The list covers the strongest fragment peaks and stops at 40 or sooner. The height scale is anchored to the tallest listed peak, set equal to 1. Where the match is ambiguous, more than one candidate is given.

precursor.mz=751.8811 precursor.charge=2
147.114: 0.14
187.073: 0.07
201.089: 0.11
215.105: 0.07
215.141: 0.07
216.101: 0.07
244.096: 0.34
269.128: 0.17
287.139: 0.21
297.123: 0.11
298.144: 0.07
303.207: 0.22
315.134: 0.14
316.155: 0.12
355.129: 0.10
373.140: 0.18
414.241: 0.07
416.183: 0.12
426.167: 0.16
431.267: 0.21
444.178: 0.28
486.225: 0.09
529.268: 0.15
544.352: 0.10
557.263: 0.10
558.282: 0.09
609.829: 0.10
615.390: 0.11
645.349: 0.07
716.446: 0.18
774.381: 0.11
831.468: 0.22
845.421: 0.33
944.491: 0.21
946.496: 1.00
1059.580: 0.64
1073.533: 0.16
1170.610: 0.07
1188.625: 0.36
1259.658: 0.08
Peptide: AN(deam)GAEIDDTAIQGVK (98%)
Modified residues: deamidation on N2
Elemental formula: C62H103N17O26
Theoretical neutral mass: 1501.7260 Da
Bond coverage: 12 of 14
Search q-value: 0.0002
Protein match: PTS mannose/fructose/sorbose transporter family subunit IID (KII88_09050, A0AB35G1J2)
Position in protein: 87-101
What each peak is:
  147.114 y1
  303.207 y3
  431.267 y4
  544.352 y5
  615.390 y6
  716.446 y7
  831.468 y8
  946.496 y9
  1059.580 y10
  1188.625 y11
  1259.658 y12
  187.073 b2
  244.096 b3
  315.134 b4
  444.178 b5
  557.263 b6
  414.241 y4-17
  1170.610 y11-18
  297.123 b4-18
  426.167 b5-18
  216.101 a3
  287.139 a4
  416.183 a5
  529.268 a6
  201.089 internal AE
  373.140 internal N(deam)GAE

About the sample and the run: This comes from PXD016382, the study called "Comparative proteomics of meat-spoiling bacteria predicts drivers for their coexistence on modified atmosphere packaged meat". Recorded for this sample: material: bacterial cells; medium: meat simulation medium; time: exponential growth phase. Proteins were digested with trypsin. Note that the data were acquired on Q Exactive HF-X with HCD fragmentation.